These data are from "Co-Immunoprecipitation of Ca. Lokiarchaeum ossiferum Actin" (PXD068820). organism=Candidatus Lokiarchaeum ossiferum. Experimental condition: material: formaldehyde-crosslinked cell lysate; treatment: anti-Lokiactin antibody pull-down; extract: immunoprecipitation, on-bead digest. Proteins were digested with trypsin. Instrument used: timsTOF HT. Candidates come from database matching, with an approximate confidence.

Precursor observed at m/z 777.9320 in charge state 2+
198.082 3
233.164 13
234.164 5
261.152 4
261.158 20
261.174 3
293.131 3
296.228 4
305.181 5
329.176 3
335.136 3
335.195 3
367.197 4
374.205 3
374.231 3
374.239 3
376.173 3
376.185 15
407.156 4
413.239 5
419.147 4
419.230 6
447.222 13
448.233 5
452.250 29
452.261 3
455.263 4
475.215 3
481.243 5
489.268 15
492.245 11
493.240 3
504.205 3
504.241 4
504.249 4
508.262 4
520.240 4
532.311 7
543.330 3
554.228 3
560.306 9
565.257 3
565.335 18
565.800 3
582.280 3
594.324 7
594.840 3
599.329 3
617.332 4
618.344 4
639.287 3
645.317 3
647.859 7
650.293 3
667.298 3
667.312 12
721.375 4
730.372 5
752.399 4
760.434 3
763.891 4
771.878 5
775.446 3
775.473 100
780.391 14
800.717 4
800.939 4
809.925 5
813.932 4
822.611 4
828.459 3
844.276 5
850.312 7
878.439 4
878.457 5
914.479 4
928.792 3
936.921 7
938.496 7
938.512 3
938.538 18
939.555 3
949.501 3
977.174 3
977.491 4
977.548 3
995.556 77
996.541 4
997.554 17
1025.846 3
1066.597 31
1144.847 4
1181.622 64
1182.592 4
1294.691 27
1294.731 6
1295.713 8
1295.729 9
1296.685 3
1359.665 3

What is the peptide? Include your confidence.
#1 IFIDAGYPIIFASK [99%]

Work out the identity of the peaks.
233.164: a2, 261.158: b2, 305.181: y3, 374.205: internal YPI, 374.239: b3, 376.185: internal FID, 407.156: internal DAGY, 419.230: internal IFAS, 447.222: internal FIDA, 452.250: y4, 489.268: b4, 532.311: a5, 560.306: b5, 565.335: y5, 599.329: b6-H2O, 617.332: b6, 647.859: y12++, 752.399: a7, 775.473: y7, 780.391: b7, 938.538: y8, 977.548: y9-H2O, 995.556: y9, 1066.597: y10, 1181.622: y11, 1294.691: y12

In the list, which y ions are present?
y3, y4, y5, y7, y8, y9, y10, y11 and y12.